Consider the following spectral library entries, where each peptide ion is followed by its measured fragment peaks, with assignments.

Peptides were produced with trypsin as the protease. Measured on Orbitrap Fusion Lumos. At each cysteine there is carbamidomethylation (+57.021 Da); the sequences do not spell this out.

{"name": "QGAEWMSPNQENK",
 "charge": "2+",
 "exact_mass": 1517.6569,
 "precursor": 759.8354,
 "peak_list": [[101.071, 7, "a(1)"], [102.055, 12, "immonium E"], [114.439, 3], [115.086, 2], [120.863, 2], [120.988, 2], [129.065, 3, "internal-GA"], [129.102, 13, "y(1)-H2O"], [130.086, 7, "y(1)-NH3"], [147.113, 9, "y(1)"], [158.093, 4, "a(2)"], [159.091, 38, "immonium W"], [168.076, 13, "b(2)-H2O"], [169.061, 7, "b(2)-NH3"], [178.191, 6], [186.087, 18, "b(2)"], [192.958, 3], [201.086, 20, "internal-AE"], [212.102, 13, "internal-PN"], [223.156, 4], [226.118, 8], [229.129, 4, "a(3)"], [239.113, 10, "b(3)-H2O"], [240.097, 19, "b(3)-NH3"], [249.247, 3], [257.124, 22, "b(3)"], [258.105, 6], [261.155, 15, "y(2)"], [263.351, 3], [273.104, 4], [298.118, 5, "internal-EW-H2O"], [316.127, 8, "internal-EW"], [340.161, 18, "internal-PNQ"], [341.146, 4], [349.148, 4], [368.155, 21, "b(4)-H2O"], [369.139, 26, "b(4)-NH3"], [372.187, 10, "y(3)-H2O"], [386.166, 14, "b(4)"], [390.198, 6, "y(3)"], [427.195, 6, "internal-SPNQ"], [469.206, 19, "internal-PNQE"], [500.245, 5, "y(4)-H2O"], [501.231, 9, "y(4)-NH3"], [509.220, 10], [511.220, 4], [512.468, 3], [518.260, 12, "y(4)"], [527.222, 11], [537.210, 5], [544.253, 5], [554.236, 10, "b(5)-H2O"], [555.222, 40, "b(5)-NH3"], [620.801, 4], [632.298, 7, "y(5)"], [633.287, 5], [644.243, 3], [685.273, 10, "b(6)-H2O"], [711.337, 5, "y(6)-H2O"], [712.329, 20, "y(6)-NH3"], [729.350, 97, "y(6)"], [742.319, 5], [751.835, 5], [798.367, 5, "y(7)-H2O"], [799.355, 9, "y(7)-NH3"], [816.381, 100, "y(7)"], [930.734, 4], [947.424, 59, "y(8)"], [949.418, 7], [1029.526, 21], [1133.505, 33, "y(9)"], [1262.552, 12, "y(10)"], [1391.590, 5], [1500.643, 23]]}
How sure: almost certain, 99%

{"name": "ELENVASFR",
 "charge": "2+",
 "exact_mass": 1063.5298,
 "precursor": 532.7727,
 "peak_list": [[102.049, 1], [102.055, 14, "a(1)"], [110.071, 3], [111.664, 1], [112.087, 2, "immonium R-NH3"], [113.070, 2], [118.306, 2], [129.066, 5], [129.102, 3], [130.050, 2], [134.718, 1], [136.725, 1], [139.845, 2], [141.064, 2], [147.112, 3], [158.093, 4, "y(1)-NH3"], [175.119, 24, "y(1)"], [181.061, 3], [186.124, 3], [197.128, 33], [199.071, 3], [210.431, 2], [215.139, 58, "a(2)"], [225.123, 18, "b(2)-H2O"], [226.081, 9, "internal-EN-H2O"], [227.066, 3], [231.097, 4], [237.159, 4], [243.133, 10, "b(2)"], [244.093, 16, "internal-EN"], [246.155, 5], [255.109, 3], [272.135, 10], [280.130, 7], [289.161, 4], [298.140, 3], [305.160, 4, "y(2)-NH3"], [322.188, 7, "y(2)"], [325.151, 5], [326.172, 3], [354.165, 8, "b(3)-H2O"], [366.134, 3], [392.195, 4, "y(3)-NH3"], [400.195, 5], [409.219, 35, "y(3)"], [417.220, 53], [423.188, 4], [440.219, 2], [462.241, 2, "y(4)-H2O"], [463.233, 5, "y(4)-NH3"], [468.210, 8, "b(4)-H2O"], [480.255, 100, "y(4)"], [490.239, 5], [494.232, 2], [515.218, 16], [522.256, 3], [567.277, 10, "b(5)-H2O"], [579.323, 28, "y(5)"], [585.335, 4], [589.312, 5], [676.339, 7, "y(6)-NH3"], [687.540, 3], [693.366, 56, "y(6)"], [704.333, 3], [787.377, 3], [804.387, 4], [805.389, 9, "y(7)-NH3"], [812.498, 9], [822.408, 72, "y(7)"], [833.381, 5]]}
How sure: almost certain, 99%